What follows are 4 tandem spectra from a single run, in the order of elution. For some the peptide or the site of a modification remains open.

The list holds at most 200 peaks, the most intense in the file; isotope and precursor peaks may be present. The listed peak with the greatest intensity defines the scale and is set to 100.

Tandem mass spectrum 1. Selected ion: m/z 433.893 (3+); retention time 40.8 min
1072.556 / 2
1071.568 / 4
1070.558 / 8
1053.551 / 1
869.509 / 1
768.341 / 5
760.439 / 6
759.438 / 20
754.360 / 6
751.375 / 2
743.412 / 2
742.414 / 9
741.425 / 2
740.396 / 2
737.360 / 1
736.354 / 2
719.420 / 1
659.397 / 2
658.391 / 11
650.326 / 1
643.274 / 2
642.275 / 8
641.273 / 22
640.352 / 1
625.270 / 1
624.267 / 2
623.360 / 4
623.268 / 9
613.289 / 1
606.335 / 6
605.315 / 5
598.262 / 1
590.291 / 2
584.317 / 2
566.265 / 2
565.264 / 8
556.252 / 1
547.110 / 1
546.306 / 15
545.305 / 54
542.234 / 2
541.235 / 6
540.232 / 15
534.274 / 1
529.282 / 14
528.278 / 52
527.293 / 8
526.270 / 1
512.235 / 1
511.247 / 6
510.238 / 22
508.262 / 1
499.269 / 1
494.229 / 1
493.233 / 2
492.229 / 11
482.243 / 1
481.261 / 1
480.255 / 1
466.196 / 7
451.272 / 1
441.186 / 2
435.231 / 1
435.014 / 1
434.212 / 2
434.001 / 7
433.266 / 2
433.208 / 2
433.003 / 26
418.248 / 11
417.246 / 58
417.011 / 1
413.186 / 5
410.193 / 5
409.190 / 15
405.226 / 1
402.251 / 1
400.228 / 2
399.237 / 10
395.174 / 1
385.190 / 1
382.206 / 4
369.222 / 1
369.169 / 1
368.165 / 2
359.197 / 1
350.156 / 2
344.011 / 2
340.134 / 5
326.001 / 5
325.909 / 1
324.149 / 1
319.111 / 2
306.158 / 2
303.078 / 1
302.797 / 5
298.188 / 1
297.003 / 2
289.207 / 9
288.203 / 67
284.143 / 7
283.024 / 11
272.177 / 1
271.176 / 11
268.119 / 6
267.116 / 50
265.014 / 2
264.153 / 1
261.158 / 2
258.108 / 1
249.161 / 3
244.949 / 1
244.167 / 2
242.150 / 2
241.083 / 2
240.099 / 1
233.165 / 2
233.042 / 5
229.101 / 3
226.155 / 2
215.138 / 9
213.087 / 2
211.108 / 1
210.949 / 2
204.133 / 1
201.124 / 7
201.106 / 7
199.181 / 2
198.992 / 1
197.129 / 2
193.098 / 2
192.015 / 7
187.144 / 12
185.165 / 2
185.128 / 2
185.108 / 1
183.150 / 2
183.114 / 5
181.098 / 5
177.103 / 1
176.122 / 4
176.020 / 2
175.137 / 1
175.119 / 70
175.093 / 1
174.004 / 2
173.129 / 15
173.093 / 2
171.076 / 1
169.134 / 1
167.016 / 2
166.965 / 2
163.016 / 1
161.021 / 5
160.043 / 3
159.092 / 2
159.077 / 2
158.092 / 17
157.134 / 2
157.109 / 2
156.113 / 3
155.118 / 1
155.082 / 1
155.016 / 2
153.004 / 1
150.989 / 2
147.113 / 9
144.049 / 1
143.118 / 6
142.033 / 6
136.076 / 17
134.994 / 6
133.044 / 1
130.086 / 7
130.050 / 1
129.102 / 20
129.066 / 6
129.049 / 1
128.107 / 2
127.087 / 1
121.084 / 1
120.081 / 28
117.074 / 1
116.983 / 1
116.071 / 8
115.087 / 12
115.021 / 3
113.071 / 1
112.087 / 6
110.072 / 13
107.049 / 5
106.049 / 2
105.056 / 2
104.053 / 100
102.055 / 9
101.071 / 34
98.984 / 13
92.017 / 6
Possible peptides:
1. QDPWNLPSSVR selected as M+1 - doubtful
Assigned peaks: 175.119 y1, 545.305 y5, 528.278 y9++, 101.071 a1, 641.273 b5, 158.092 y1-NH3, 546.306 y5 iso1, 658.391 y6, 623.268 b5-H2O, 527.293 y5-H2O, 642.275 b5 iso1, 754.360 b6, 112.087 immonium R-NH3, 176.122 y1 iso1, 736.354 b6-H2O, 159.092 immonium W, 157.109 y1-H2O, 643.274 b5 iso2, 659.397 y6 iso1, 624.267 b5-H2O iso1, 264.153 y5-H2O++, 737.360 b6-H2O iso1, 625.270 b5-H2O iso2

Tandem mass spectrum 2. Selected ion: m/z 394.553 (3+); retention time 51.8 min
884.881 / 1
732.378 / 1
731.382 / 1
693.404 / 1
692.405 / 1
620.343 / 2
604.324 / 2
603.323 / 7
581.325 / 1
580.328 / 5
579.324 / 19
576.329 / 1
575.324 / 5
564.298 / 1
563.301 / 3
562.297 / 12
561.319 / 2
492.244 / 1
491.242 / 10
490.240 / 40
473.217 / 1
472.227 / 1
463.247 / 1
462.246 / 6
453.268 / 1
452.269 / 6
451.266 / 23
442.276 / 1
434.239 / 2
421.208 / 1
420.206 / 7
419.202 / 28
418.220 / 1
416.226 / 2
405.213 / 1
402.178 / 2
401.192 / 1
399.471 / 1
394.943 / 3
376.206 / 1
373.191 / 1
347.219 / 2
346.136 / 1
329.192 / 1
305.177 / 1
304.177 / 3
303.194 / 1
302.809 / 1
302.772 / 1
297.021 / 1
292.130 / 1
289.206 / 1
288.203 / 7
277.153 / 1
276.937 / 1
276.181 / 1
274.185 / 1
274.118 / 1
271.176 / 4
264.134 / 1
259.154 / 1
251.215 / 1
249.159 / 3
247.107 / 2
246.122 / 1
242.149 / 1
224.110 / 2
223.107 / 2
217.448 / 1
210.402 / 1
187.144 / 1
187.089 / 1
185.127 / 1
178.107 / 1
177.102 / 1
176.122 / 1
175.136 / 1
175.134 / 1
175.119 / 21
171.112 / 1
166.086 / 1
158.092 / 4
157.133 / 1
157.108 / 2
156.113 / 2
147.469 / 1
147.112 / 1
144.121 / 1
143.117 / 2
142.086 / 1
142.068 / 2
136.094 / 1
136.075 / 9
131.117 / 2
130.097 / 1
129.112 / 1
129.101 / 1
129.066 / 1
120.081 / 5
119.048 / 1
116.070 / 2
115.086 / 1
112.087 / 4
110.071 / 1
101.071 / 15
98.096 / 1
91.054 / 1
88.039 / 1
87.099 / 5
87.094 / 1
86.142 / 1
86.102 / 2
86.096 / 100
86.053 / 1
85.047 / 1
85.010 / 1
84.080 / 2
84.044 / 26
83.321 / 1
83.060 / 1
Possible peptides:
1. RFN[Deamidated]ALQYLR - confident
Modifications: deamidation on N3
Chemical formula: C54H84N16O14
Bonds covered: 7 of 8
Source protein: Lumican (LUM, P51884)
Residues: 227-235
Species: Homo sapiens
Order taken from the database: R1-F2
Assigned peaks: 86.096 immonium L/I, 490.240 b4, 419.202 b3, 84.044 immonium Q-NH3, 451.266 y3, 175.119 y1, 579.324 y4, 101.071 immonium Q, 562.297 y4-NH3, 491.242 b4 iso1, 136.075 immonium Y, 603.323 b5, 288.203 y2, 420.206 b3 iso1, 462.246 a4, 452.269 y3 iso1, 580.328 y4 iso1, 120.081 immonium F, 271.176 y2-NH3, 158.092 y1-NH3, 112.087 immonium R-NH3, 563.301 y4-NH3 iso1, 304.177 b2, 249.159 internal YL-CO, 157.108 y1-H2O, 402.178 b3-NH3, 604.324 b5 iso1, 434.239 y3-NH3, 492.244 b4 iso2, 692.405 y5, 472.227 b4-H2O, 176.122 y1 iso1, 85.047 immonium Q-NH3 iso1, 463.247 a4 iso1, 277.153 internal YL, 276.181 a2, 731.382 b6, 401.192 b3-H2O, 242.149 internal LQ, 264.134 internal QY-CO, 289.206 y2 iso1, 421.208 b3 iso2, 473.217 b4-NH3, 292.130 internal QY, 157.133 internal AL-CO, 693.404 y5 iso1, 453.268 y3 iso2, 129.112 a1, 185.127 internal AL, 405.213 internal LQY

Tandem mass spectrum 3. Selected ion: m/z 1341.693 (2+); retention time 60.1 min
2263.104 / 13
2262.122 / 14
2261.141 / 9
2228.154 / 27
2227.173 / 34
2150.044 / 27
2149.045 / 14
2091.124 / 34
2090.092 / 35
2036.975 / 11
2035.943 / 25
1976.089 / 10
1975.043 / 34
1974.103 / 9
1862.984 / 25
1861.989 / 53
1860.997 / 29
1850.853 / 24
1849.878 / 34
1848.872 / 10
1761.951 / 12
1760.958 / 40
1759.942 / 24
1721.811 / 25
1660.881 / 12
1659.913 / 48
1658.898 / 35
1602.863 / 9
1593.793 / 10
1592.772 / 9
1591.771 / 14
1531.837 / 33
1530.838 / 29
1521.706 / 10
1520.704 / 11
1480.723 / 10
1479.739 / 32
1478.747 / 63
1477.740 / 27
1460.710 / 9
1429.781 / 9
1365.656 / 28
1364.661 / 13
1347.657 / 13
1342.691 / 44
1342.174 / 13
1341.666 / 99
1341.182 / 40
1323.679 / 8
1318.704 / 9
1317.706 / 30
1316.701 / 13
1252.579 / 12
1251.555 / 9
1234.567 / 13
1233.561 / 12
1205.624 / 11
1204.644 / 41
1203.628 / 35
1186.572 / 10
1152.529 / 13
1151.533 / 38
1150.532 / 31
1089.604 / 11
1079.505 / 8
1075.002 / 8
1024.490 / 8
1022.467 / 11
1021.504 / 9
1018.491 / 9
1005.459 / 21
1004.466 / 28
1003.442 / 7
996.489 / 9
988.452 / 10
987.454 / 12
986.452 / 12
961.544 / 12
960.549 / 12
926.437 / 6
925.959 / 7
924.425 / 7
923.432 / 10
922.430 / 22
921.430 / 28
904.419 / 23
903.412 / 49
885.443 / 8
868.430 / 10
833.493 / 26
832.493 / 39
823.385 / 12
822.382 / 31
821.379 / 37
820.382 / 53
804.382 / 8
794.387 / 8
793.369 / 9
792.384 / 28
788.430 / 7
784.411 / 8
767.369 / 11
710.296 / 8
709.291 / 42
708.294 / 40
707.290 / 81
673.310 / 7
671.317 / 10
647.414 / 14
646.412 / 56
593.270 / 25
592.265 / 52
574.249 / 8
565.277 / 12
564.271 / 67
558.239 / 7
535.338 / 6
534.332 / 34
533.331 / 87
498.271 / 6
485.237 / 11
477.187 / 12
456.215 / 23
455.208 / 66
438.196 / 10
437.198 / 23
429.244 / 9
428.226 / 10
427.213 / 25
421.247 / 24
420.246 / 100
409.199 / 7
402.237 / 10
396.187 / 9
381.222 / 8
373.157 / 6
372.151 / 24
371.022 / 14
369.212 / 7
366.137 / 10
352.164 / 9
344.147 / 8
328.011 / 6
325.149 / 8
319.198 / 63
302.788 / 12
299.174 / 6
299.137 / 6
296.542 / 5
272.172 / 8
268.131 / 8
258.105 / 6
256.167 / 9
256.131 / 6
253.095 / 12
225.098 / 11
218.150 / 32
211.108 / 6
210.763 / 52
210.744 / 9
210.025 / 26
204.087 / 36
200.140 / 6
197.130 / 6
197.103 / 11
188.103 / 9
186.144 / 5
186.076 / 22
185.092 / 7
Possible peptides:
1. MVSHHN[Deamidated]LTTGATLINEQWLLTTAK selected as M+2 - fairly confident
Modifications: deamidation on N6
Chemical formula: C118H190N32O37S
Bonds covered: 19 of 23
Order taken from the database: M1-H4, A23-K24
Assigned peaks: 420.246 y4, 533.331 y5, 707.290 b6, 564.271 a5, 455.208 b4, 1478.747 b14 iso1, 319.198 y3, 646.412 y6, 820.382 b7, 1861.989 y17 iso1, 592.265 b5, 903.412 b8-H2O, 1659.913 y15 iso1, 709.291 b6 iso2, 1760.958 y16 iso1, 708.294 b6 iso1, 832.493 y7, 1151.533 b11 iso1, 821.379 b7 iso1, 1203.628 y10, 1658.898 y15, 534.332 y5 iso1, 1849.878 b17 iso1, 1531.837 y13 iso1, 1479.739 b14 iso2, 218.150 y2, 822.382 b7 iso2, 1150.532 b11, 1317.706 y11 iso1, 1860.997 y17, 1530.838 y13, 792.384 a7, 1365.656 b13 iso1, 921.430 b8, 1004.466 b9-H2O, 1477.740 b14, 833.493 y7 iso1, 593.270 b5 iso1, 427.213 a4, 1862.984 y17 iso2, 372.151 internal NEQ, 1759.942 y16, 421.247 y4 iso1, 904.419 b8-H2O iso1, 437.198 b4-H2O, 456.215 b4 iso1, 922.430 b8 iso1, 647.414 y6 iso1, 1591.771 b15, 1316.701 y11, 1347.657 b13-NH3, 1152.529 b11 iso2, 1234.567 b12-NH3, 1364.661 b13, 253.095 internal HN[Deamidated], 1233.561 b12-H2O, 1761.951 y16 iso2, 960.549 y8, 565.277 a5 iso1, 823.385 b7 iso3, 197.103 internal SH-CO, 485.237 internal INEQ, 1089.604 y9, 225.098 internal SH, 1022.467 b9, 402.237 y4-H2O, 1848.872 b17, 428.226 internal QWL, 923.432 b8 iso2, 1592.772 b15 iso1, 1318.704 y11 iso2, 1251.555 b12, 1974.103 y18, 2261.141 b20, 1429.781 y12, 1460.710 b14-NH3, 1079.505 b10, 710.296 b6 iso3, 574.249 b5-H2O, 373.157 internal NEQ iso1, 535.338 y5 iso2, 200.140 y2-H2O

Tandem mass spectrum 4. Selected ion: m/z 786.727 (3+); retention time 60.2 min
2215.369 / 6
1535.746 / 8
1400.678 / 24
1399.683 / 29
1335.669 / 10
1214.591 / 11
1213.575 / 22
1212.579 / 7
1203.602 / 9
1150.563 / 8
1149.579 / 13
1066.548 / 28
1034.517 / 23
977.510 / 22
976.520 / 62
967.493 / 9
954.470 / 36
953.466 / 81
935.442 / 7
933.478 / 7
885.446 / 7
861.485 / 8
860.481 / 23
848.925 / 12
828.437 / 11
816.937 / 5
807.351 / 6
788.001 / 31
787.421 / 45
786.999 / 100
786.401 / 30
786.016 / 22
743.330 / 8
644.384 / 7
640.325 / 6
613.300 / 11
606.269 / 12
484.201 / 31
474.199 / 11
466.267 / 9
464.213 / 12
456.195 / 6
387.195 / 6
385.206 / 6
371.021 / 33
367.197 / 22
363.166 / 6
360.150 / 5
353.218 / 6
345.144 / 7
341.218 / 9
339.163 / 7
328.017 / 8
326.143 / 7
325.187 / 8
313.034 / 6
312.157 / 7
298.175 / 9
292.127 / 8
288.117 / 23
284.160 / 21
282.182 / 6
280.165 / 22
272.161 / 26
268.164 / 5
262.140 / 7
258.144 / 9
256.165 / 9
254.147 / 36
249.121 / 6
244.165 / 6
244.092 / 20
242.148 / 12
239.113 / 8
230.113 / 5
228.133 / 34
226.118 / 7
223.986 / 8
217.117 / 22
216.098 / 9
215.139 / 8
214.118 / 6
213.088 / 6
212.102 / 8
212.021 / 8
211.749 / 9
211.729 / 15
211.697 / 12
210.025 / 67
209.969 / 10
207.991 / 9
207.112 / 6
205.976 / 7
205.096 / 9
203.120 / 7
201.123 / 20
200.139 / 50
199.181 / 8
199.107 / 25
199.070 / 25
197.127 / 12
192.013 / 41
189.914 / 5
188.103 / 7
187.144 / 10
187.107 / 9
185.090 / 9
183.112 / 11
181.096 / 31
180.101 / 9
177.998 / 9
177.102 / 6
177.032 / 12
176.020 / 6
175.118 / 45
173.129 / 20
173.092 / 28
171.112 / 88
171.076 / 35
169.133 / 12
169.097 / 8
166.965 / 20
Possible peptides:
1. AVTADGFPTVSVM[Oxidation]LPLHSEQN[Deamidated]K - fairly confident
Modifications: oxidation on M13 and deamidation on N21
Chemical formula: C103H164N26O35S
Bonds covered: 10 of 21
Source protein: Versican core protein (VCAN, P13611)
Residues: 2476-2497
Species: Homo sapiens
Order taken from the database: A1-V2, A4-F7, P8-V10, S11-V12, P15-L16, S18-Q20, N21-K22
Assigned peaks: 171.112 b2, 953.466 y8, 954.470 y8 iso1, 254.147 b3-H2O, 1399.683 y12, 1066.548 y9, 272.161 b3, 1400.678 y12 iso1, 288.117 internal TAD, 1213.575 y10, 280.165 internal PTV-H2O, 244.092 internal ADG, 1149.579 y10-CH4SO, 848.925 y15++, 606.269 y5, 298.175 internal PTV, 743.330 y6, 325.187 b4-H2O, 262.140 y2, 935.442 y8-H2O, 385.206 internal PTVS, 244.165 a3, 363.166 y6-H2O++

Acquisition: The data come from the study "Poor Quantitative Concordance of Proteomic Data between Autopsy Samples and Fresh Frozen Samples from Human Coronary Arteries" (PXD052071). Sample origin: Homo sapiens. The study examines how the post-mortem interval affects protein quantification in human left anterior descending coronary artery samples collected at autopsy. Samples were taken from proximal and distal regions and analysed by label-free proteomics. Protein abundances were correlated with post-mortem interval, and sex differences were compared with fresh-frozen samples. Conditions of this sample: material: left anterior descending coronary artery, proximal segment. The proteins had been digested by trypsin. MS2 spectra: HCD, acquired on Q Exactive HF.